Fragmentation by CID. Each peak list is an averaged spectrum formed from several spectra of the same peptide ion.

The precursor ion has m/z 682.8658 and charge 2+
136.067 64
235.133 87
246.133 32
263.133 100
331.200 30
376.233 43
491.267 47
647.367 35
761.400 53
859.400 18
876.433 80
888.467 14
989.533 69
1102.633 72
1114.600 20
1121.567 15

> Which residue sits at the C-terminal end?
The residue is lysine (K).

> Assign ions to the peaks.
491.267 is y4; 647.367 is y6; 761.400 is y7; 876.433 is y8; 989.533 is y9; 1102.633 is y10; 263.133 is b2; 376.233 is b3; 859.400 is y8-NH3

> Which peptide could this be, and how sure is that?
VYLLDNGVC[Carbamidomethyl]IAK
Estimated confidence: confident, 99%
Competing matches: none

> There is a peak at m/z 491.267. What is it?
m/z 491.267 represents y4, namely the last 4 residues (CIAK), charge 1+.

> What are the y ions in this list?
y4, y6, y7, y8, y9 and y10.

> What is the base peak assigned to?
Ion: b2. m/z: 263.133. Corresponds to the first 2 residues (VY), charge 1+.